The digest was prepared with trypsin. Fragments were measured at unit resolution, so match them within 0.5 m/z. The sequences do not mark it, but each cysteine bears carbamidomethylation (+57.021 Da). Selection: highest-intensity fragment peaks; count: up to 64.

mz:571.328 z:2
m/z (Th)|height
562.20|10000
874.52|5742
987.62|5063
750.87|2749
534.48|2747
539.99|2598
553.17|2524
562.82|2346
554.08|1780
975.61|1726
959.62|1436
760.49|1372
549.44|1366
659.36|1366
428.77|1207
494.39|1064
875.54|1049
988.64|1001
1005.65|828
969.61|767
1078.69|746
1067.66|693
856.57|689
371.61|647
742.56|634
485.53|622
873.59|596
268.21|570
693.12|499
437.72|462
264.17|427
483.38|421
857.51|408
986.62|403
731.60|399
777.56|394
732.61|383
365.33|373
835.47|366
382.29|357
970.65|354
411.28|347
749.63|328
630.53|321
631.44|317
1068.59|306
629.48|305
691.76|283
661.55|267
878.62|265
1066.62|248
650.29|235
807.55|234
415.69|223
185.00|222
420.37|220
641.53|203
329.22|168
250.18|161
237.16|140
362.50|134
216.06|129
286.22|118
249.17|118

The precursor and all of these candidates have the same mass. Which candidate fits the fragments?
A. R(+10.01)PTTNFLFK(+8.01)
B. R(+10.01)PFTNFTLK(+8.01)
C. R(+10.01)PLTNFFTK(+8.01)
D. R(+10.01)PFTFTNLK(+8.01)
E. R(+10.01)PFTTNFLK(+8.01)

Answer: D, R(+10.01)PFTFTNLK(+8.01). The matched b and y ions number 10 for A, 11 for B, 5 for C, 15 for D and 12 for E.

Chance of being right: 0.99
Assignments:
264.17 b2
268.21 y2
365.33 y3-NH3
382.29 y3
411.28 b3
483.38 y4
494.39 b4-H2O
562.20 parent-H2O^2+
630.53 y5
641.53 b5-H2O
659.36 b5
731.60 y6
742.56 b6-H2O
760.49 b6
856.57 b7-H2O
874.52 b7
875.54 b7 13C
878.62 y7
959.62 a8
969.61 b8-H2O
975.61 y8
987.62 b8
988.64 b8 13C